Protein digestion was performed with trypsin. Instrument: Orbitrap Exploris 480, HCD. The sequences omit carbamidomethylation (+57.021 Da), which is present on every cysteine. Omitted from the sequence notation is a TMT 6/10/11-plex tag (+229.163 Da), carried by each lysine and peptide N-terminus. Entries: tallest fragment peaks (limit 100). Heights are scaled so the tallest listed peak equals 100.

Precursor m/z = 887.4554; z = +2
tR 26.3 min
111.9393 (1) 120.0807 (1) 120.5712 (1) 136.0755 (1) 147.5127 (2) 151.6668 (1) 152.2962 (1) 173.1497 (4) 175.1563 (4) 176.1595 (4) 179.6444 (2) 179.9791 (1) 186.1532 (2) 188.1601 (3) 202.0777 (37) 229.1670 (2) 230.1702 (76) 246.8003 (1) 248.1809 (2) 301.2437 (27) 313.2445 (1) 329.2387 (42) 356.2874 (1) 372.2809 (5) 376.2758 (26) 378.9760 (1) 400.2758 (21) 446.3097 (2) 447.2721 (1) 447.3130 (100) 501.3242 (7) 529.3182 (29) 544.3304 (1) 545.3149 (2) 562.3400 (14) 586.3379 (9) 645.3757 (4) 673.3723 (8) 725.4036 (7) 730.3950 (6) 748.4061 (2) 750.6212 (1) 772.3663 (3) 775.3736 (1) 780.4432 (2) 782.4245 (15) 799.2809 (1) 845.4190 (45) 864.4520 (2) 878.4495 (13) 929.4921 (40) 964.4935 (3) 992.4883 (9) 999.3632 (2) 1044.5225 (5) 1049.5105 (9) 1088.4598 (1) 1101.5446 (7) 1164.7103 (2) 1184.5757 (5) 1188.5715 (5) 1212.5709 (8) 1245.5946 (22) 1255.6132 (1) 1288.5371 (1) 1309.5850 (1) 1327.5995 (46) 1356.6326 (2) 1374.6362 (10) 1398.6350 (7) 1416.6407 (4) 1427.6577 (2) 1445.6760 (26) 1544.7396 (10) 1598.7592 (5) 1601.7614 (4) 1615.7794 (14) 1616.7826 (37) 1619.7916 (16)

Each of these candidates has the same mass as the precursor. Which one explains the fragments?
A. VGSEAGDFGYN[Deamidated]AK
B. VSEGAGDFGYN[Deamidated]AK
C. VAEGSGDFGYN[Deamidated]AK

C; VAEGSGDFGYN[Deamidated]AK. Count of matched b and y ions: 18 for A, 19 for B and 24 for C.

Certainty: 0.99
Assigned peaks: 120.0807 -> imm. F | 136.0755 -> imm. Y | 230.1702 -> tag ion | 301.2437 -> a1 | 329.2387 -> b1 | 372.2809 -> a2 | 376.2758 -> y1 | 400.2758 -> b2 | 447.3130 -> y2 | 501.3242 -> a3 | 529.3182 -> b3 | 544.3304 -> y3-H2O | 545.3149 -> y3-NH3 | 562.3400 -> y3 | 586.3379 -> b4 | 645.3757 -> a5 | 673.3723 -> b5 | 725.4036 -> y4 | 730.3950 -> b6 | 782.4245 -> y5 | 845.4190 -> b7 | 878.4495 -> prec-H2O²⁺ | 929.4921 -> y6 | 964.4935 -> a8 | 992.4883 -> b8 | 1044.5225 -> y7 | 1049.5105 -> b9 | 1101.5446 -> y8 | 1184.5757 -> a10 | 1188.5715 -> y9 | 1212.5709 -> b10 | 1245.5946 -> y10 | 1309.5850 -> b11-H2O | 1327.5995 -> b11 | 1356.6326 -> y11-H2O | 1374.6362 -> y11 | 1398.6350 -> b12 | 1427.6577 -> y12-H2O | 1445.6760 -> y12